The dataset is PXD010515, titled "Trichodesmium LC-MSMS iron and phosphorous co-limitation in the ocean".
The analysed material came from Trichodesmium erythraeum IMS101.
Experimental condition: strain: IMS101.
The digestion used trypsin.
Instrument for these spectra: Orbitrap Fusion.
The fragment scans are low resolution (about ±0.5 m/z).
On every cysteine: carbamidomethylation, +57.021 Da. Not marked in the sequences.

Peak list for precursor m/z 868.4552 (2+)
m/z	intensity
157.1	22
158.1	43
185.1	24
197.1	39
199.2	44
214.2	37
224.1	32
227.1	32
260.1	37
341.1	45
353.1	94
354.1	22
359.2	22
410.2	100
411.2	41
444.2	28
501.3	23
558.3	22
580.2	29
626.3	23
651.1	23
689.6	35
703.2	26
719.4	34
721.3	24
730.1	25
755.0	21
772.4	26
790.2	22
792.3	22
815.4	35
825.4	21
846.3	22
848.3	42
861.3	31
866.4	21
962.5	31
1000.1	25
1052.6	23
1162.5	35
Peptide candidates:
1. QLQGFSINESMQILK | 0.90
Modified residues: none; Formula: C76H126N20O24S; Calculated mass: 1734.8975 Da; Share of listed intensity explained: 37%; Cleavages seen: 6 of 14; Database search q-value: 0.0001; Source protein: Taurine dioxygenase (Tery_3110, Q10ZT1); Residues: 225-239; Observed mass: 1734.896 Da
Fragment annotation: 260.1 y2; 501.3 y4; 719.4 y6; 848.3 y7; 962.5 y8; 1162.5 y10; 224.1 b2-H2O; 353.1 b3-NH3; 410.2 b4-NH3; 214.2 a2; 354.1 b3-NH3 iso1